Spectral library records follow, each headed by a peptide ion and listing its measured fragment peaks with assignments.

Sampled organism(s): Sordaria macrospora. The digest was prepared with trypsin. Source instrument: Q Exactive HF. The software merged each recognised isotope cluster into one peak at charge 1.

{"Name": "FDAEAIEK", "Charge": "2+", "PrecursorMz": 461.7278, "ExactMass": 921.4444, "data": {"921.515": 999, "120.081": [879, "immonium F"], "86.097": [228, "immonium L/I"], "136.076": 141, "235.108": [139, "a2"], "263.104": [125, "b2"], "359.027": 116, "387.151": [113, "int. DAEA"], "660.360": [109, "y6"], "775.386": [108, "y7"], "276.155": [97, "y2"], "110.071": 92, "272.125": [87, "int. AEA"], "70.066": 83, "258.145": [83, "y2-H2O"], "147.113": [74, "y1"], "72.082": 73, "408.718": 72, "389.240": [67, "y3"], "175.119": 67, "129.103": [64, "y1-H2O"], "201.087": [61, "int. AE"], "217.097": 59, "84.082": [54, "immonium K-NH3"], "130.086": [48, "y1-NH3"], "589.320": [48, "y5"], "899.539": 45, "877.483": 37, "173.092": [28, "int. AE-CO"], "334.143": [27, "b3"], "385.215": 27, "191.118": 26, "189.087": 25, "316.114": [24, "int. DAE"], "199.071": 24, "143.118": 24, "486.267": 20, "442.249": 20, "222.936": 20, "314.171": [19, "int. EAI"], "157.134": 19, "74.061": 18, "183.150": 18, "432.236": 18, "101.072": 18, "441.240": 17, "102.056": [17, "immonium E"], "415.211": 17, "240.133": 17, "500.235": 17, "643.374": 17, "358.982": 16, "173.130": 16, "357.221": 16, "171.113": 15, "429.088": 15, "642.364": 15, "341.017": 15, "88.041": [14, "immonium D"], "201.125": 14, "228.416": 14, "552.302": 13, "103.055": 13, "213.770": 13}}
Confidence: confident, 99%

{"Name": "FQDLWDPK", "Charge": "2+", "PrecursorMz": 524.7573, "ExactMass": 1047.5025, "data": {"244.166": [999, "y2"], "120.081": [938, "immonium F"], "86.097": [551, "immonium L/I"], "110.072": 349, "165.102": 293, "129.103": [213, "y1-H2O"], "637.414": 202, "147.113": [193, "y1"], "715.391": 186, "175.119": 165, "500.355": 157, "773.383": [155, "y6"], "529.310": 154, "136.076": 154, "248.161": 152, "183.149": 144, "159.092": [144, "immonium W"], "84.081": [136, "immonium K-NH3"], "276.134": [133, "b2"], "391.161": [132, "b3"], "637.419": 125, "197.128": 123, "336.166": 111, "226.155": [109, "y2-H2O"], "201.124": [104, "int. DL-CO"], "387.272": 99, "215.139": 93, "169.134": 87, "173.129": 85, "359.191": [77, "y3"], "550.260": 77, "259.108": [76, "b2-NH3"], "130.086": [74, "y1-NH3"], "426.725": 64, "244.092": [61, "int. QD"], "102.055": 61, "101.071": [60, "immonium Q"], "84.045": [59, "immonium Q-NH3"], "804.389": 58, "560.784": 57, "288.203": 55, "157.134": 54, "522.262": 51, "311.173": 51, "143.118": 50, "249.124": 49, "621.331": 49, "211.145": 48, "545.275": [48, "y4"], "185.129": 48, "535.274": 47, "187.143": 47, "762.411": 41, "251.150": 29, "663.347": 28, "219.150": 27, "228.132": 27, "735.373": 27, "229.118": [26, "int. DL"], "864.424": 26, "374.135": [26, "b3-NH3"], "658.347": 26, "472.292": 26, "556.802": 25}}
Confidence: confident, 99%

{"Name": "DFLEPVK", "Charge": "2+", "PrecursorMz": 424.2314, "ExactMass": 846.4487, "data": {"86.097": [999, "immonium L/I"], "235.108": [963, "a2"], "343.234": [609, "y3"], "120.081": [450, "immonium F"], "585.359": [215, "y5"], "147.113": [184, "y1"], "454.266": [174, "y4-H2O"], "201.124": 166, "72.082": [163, "immonium V"], "70.066": [149, "immonium P"], "472.282": [127, "y4"], "129.102": [125, "y1-H2O"], "263.103": [125, "b2"], "175.087": 123, "197.130": [107, "int. PV"], "169.134": [104, "int. PV-CO"], "372.225": 101, "183.113": 97, "130.086": [95, "y1-NH3"], "84.081": [90, "immonium K-NH3"], "175.119": 75, "618.321": 74, "136.076": 67, "215.139": [63, "int. LE-CO"], "157.134": 62, "217.097": 62, "88.040": [60, "a1"], "243.133": [58, "int. LE"], "143.118": 58, "390.206": 52, "222.280": 49, "199.181": 36, "620.350": 33, "233.164": 32, "170.061": 32, "272.172": 30, "187.144": 28, "84.045": [26, "immonium E-H2O"], "505.239": 26, "246.181": [24, "y2"], "477.212": 24, "110.071": 24, "559.308": 23, "229.118": 23, "271.144": 23, "141.102": 21, "98.061": 21, "340.187": [20, "int. LEP"], "204.134": 20, "325.223": [19, "y3-H2O"], "191.119": 19, "245.092": [19, "b2-H2O"], "101.071": 19, "81.299": 18, "733.380": 18, "179.068": 18, "102.886": 18, "734.357": 18, "159.092": 17, "575.035": 17, "142.674": 17, "130.065": 16, "173.129": 16, "772.543": 16}}
Confidence: confident, 99%

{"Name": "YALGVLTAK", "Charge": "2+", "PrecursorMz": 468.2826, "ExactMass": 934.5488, "data": {"136.076": [999, "immonium Y"], "207.113": [662, "a2"], "86.097": [539, "immonium L/I"], "701.455": [435, "y7"], "588.372": [400, "y6"], "235.107": [381, "b2"], "120.081": 210, "516.315": 198, "202.082": 176, "772.493": [172, "y8"], "319.198": [160, "y3"], "72.082": [152, "immonium V"], "175.119": 138, "147.113": [135, "y1"], "587.351": 133, "734.418": 124, "70.066": 121, "432.282": [105, "y4"], "110.072": 103, "129.102": [95, "y1-H2O"], "403.233": 78, "218.150": [73, "y2"], "304.128": 70, "84.081": [70, "immonium K-NH3"], "270.181": [68, "int. LGV"], "187.144": [65, "int. LT-CO"], "197.128": [59, "int. LT-H2O"], "215.138": [57, "int. LT"], "157.133": [52, "int. AL-CO"], "157.061": 51, "84.045": 49, "371.229": [47, "int. GVLT"], "531.349": [47, "y5"], "130.086": [44, "y1-NH3"], "424.258": 39, "273.116": 26, "253.093": 26, "185.055": 26, "185.128": [26, "int. AL"], "143.118": [25, "int. LG-CO"], "918.527": 23, "102.056": 21, "207.135": 21, "159.091": 21, "199.181": 21, "375.169": 20, "701.320": 20, "191.118": 20, "171.113": [19, "int. LG"], "185.165": 19, "555.347": 19, "349.148": 19, "101.071": 19, "91.055": 18, "201.124": [18, "y2-NH3"], "86.103": 18, "341.218": [17, "int. ALGV"], "200.103": 17, "169.098": 17, "442.268": 17, "159.113": 17, "290.146": 16, "242.151": [16, "int. ALG"], "353.220": 16}}
Confidence: confident, 99%

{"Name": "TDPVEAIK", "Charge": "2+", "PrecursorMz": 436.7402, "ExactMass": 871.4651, "data": {"656.398": [999, "y6"], "86.097": [386, "immonium L/I"], "397.209": [370, "int. PVEA"], "189.087": [314, "a2"], "171.077": 313, "72.082": [308, "immonium V"], "70.066": [288, "immonium P"], "217.082": [261, "b2"], "129.103": [238, "y1-H2O"], "129.066": 181, "147.113": [177, "y1"], "84.082": [170, "immonium K-NH3"], "169.134": [164, "int. PV-CO"], "460.277": [156, "y4"], "559.346": [136, "y5"], "175.119": 132, "197.128": [129, "int. PV"], "110.072": 128, "171.149": 118, "326.171": [110, "int. PVE"], "136.076": 107, "130.086": [104, "y1-NH3"], "145.097": 99, "74.061": [91, "a1"], "185.165": 88, "331.236": [85, "y3"], "120.081": 85, "510.290": [79, "int. PVEAI"], "260.197": [77, "y2"], "227.103": 63, "218.148": 61, "673.367": 42, "487.295": 32, "442.267": [28, "y4-H2O"], "334.859": 28, "145.061": 28, "430.754": 27, "300.158": [26, "int. VEA"], "558.324": 25, "223.800": 24, "84.045": [24, "immonium E-H2O"], "173.058": 23, "272.454": 21, "334.531": 21, "183.149": 20, "421.400": 20, "85.180": 20, "143.118": 19, "170.260": 19, "96.410": 18, "124.871": 18, "218.082": 18, "94.531": 18, "66.241": 17, "133.948": 17}}
Confidence: confident, 99%

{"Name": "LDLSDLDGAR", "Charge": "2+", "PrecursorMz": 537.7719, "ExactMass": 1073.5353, "data": {"86.097": [999, "immonium L/I"], "733.350": [266, "y7"], "199.181": 221, "299.061": 215, "201.124": [209, "a2"], "229.119": [202, "b2"], "215.140": 190, "303.176": [180, "y3"], "227.176": 179, "620.308": 165, "846.436": [165, "y8"], "531.288": [140, "y5"], "136.076": 139, "120.081": 130, "961.462": [122, "y9"], "646.320": [119, "y6"], "147.114": 109, "175.120": [101, "y1"], "847.472": 97, "831.473": 96, "243.133": 92, "734.378": 87, "129.102": 85, "718.384": 75, "183.113": 71, "84.082": 69, "197.129": 64, "102.055": 61, "130.086": 59, "602.355": 58, "110.072": 54, "244.093": [54, "int. DGA"], "84.045": 52, "343.160": 52, "375.224": 52, "418.203": [49, "y4"], "260.196": 48, "416.036": 46, "101.071": 44, "157.134": 30, "767.355": 27, "572.373": 26, "262.139": 26, "204.135": 25, "173.129": 25, "143.118": 25, "717.384": 25, "87.056": 24, "177.102": 24, "159.091": 24, "187.108": 23, "530.262": 22, "960.547": 22, "167.055": 22, "585.310": 21, "228.135": 20, "595.302": 20, "239.114": 19, "249.159": 19, "619.302": 18, "145.061": 18, "130.066": 17, "341.262": 17, "155.081": 17}}
Confidence: fairly confident, 90%